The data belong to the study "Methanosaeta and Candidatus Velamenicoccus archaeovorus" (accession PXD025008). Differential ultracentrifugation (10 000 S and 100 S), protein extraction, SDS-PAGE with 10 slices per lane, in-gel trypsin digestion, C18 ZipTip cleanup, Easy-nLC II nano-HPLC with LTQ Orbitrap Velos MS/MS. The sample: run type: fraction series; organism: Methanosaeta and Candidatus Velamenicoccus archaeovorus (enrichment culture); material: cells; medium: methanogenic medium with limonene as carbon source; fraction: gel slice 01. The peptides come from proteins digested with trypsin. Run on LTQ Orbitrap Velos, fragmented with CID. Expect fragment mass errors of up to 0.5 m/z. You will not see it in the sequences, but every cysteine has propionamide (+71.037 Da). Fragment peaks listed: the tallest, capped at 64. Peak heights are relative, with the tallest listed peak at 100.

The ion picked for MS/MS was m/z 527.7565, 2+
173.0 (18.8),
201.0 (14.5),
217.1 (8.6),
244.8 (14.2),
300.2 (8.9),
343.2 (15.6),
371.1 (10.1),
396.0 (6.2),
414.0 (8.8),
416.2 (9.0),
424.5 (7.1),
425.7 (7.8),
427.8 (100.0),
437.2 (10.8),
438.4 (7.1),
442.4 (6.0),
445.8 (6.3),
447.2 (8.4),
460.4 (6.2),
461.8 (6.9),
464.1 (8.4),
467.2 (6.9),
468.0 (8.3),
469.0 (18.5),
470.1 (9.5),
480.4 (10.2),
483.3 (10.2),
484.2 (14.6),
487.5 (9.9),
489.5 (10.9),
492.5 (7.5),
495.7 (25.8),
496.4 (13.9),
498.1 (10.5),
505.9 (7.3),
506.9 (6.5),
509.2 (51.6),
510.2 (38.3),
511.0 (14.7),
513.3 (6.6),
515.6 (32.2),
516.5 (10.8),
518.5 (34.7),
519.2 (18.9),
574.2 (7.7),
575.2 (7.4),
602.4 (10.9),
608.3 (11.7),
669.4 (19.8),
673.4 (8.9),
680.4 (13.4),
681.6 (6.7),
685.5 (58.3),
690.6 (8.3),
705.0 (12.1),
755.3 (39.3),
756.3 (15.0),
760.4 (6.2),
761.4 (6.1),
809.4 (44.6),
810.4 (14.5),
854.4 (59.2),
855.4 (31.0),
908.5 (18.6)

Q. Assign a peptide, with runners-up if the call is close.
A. {"SIVM[+15.9949]QWM[+15.9949]K": "confident, 99%"}

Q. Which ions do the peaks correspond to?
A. 480.4 y3, 608.3 y4, 755.3 y5, 854.4 y6, 427.8 y6^2+, 484.2 y7^2+, 201.0 b2, 300.2 b3, 447.2 b4, 908.5 b7, 173.0 a2, 518.5 precursor-H2O^2+, 756.3 y5 M+1, 855.4 y6 M+1